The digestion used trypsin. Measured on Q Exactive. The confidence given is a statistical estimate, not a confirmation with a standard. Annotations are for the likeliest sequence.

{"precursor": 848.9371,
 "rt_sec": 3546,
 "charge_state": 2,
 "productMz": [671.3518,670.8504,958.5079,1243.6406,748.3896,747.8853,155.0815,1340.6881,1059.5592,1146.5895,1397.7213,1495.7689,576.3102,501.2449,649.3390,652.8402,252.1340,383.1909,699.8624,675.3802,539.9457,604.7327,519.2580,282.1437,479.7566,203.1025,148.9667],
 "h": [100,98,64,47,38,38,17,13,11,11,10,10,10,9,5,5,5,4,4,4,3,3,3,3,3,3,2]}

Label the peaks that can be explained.
y12(2+) isotope	671.3518
y12(2+)	670.8504
y8	958.5079
y11	1243.6406
y14(2+) isotope	748.3896
y14(2+)	747.8853
int PG	155.0815
y12	1340.6881
y9	1059.5592
y10	1146.5895
y13	1397.7213
y5	576.3102
int PGP	252.1340
int PPST	383.1909
y6	675.3802
b3-H2O	282.1437
y8(2+)	479.7566
b2	203.1025

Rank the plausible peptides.
1) TTPGPPSTPWVSNVTR	99%

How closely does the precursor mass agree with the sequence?
m/z (calc) = 848.9363; error = +1.0 ppm.

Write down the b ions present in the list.
b2.

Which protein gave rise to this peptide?
Titin (Ttn, A2ASS6), residues 28457 to 28472.